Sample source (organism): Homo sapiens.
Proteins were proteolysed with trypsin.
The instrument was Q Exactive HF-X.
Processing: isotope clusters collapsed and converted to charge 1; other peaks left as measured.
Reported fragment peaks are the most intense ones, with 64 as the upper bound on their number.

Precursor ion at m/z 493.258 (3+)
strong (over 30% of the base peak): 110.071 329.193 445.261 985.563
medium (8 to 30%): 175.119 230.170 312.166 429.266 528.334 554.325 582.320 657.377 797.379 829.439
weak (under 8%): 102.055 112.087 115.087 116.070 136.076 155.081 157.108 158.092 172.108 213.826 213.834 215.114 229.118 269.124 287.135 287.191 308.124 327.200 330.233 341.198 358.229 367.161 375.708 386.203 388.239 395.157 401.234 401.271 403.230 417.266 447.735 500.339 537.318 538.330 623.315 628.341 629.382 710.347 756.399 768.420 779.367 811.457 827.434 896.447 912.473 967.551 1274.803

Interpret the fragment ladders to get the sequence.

With m/z 493.258 and charge 3+, the precursor has a neutral mass of 1476.752 Da.

From a start of water plus a proton (19.018), the y ions read from the C-terminal end:
y1 175.119: +156.101 = R
y3 403.230: +228.111 = a mass that would fit D + L/I, or E + V, or M + P
y5 623.315: +220.085 = a mass that would fit G + Y
y6 710.347: +87.032 = S
y7 797.379: +87.032 = S
y8 896.447: +99.068 = V
From the last y ion up to MH+: 581.31 = a gap (residues unknown)

b series from the N-terminal end, starting value H+ (1.007):
b1 287.191: +286.184 = G with the terminal +229.16
b2 388.239: +101.048 = T
b3 445.261: +57.022 = G
b4 582.320: +137.059 = H
b6 768.420: +186.100 = a mass that would fit S + V
b8 912.473: +144.053 = a mass that would fit G + S

Between the cleavages of b 912.473 and y 623.315, by the precursor mass: 57.02 = G
Between the cleavages of b 912.473 and y 403.230, by the precursor mass: 163.06 = Y

What the steps support is (tmt)-GTGHVSSGY[228.111 Da]R; they leave the rest open.

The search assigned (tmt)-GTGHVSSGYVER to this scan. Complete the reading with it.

The gap of 228.111 is VE, calculated 228.111.
The whole peptide comes to 1476.752 Da, against 1476.752 measured.

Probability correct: 99%
Peak identities: {"y1": 175.12, "y3": 403.23, "y5": 623.32, "y6": 710.35, "y7": 797.38, "y8": 896.45, "b1": 287.19, "b2": 388.24, "b3": 445.26, "b4": 582.32, "b5²⁺": 341.20, "b6": 768.42, "b8": 912.47, "y1-H2O": 157.11, "y1-NH3": 158.09, "y2-NH3": 287.14, "y3-NH3": 386.20, "y7-H2O": 779.37, "b6-H2O²⁺": 375.71, "b8-H2O²⁺": 447.74, "a3": 417.27, "a4": 554.33, "internal-SGY": 308.12, "internal-SSGY": 395.16, "imm(E)": 102.06, "imm(H)": 110.07, "imm(R-NH3)": 112.09, "imm(Y)": 136.08, "intact tag": 230.17}